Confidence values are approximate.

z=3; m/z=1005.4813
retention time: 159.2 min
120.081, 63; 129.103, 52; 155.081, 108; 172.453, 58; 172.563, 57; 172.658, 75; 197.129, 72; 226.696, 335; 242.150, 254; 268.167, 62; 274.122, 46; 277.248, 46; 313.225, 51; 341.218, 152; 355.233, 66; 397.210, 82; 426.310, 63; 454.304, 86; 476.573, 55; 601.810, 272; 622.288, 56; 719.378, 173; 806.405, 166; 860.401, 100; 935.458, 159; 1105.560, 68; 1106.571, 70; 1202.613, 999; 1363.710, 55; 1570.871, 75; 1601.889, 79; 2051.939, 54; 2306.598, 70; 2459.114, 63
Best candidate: AAVVLC[Carbamidomethyl]MDVGFTM[Oxidation]SNSIPGIESPFEQAK
Estimated probability: 85%
Other possibilities: AAVVLC[Carbamidomethyl]M[Oxidation]DVGFTMSNSIPGIESPFEQAK [5%]
The peaks do not settle the modification site.
Elemental formula: C131H208N32O43S3
Calculated mass: 3013.4235 Da
Error: -0.5 ppm
Backbone bonds with an ion: 9 of 27
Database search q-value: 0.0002
Protein: X-ray repair cross-complementing protein 5 (XRCC5, P13010)
Species: Homo sapiens
Precursor neutral mass: 3013.422 Da
Order taken from the database: A1-V3, C6-D8, V9-I17, G19-I20, P23-K28
Fragment ions under the best match: 1202.61 -> y11, 601.81 -> y11²⁺, 242.15 -> b3, 719.38 -> y6, 806.41 -> y7, 935.46 -> y8, 341.22 -> b4, 155.08 -> internal-PG, 860.40 -> b8, 454.30 -> b5, 397.21 -> internal-PGIE, 1106.57 -> y10+i, 1105.56 -> y10, 120.08 -> F immonium, 426.31 -> a5, 268.17 -> internal-IPG, 129.10 -> y1-H2O, 313.23 -> a4, 274.12 -> internal-LC[Carbamidomethyl]

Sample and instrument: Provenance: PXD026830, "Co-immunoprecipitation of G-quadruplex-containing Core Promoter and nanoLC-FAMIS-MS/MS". The sample was obtained from Homo sapiens. Experimental condition: strain: HEK293T; material: nuclear extract; extract: pull-down with biotinylated G4-containing core promoter DNA; treatment: TMPyP4; dose: 20 µM. The peptides come from proteins digested with trypsin. The instrument in this experiment was Orbitrap Exploris 480; ions were fragmented by HCD.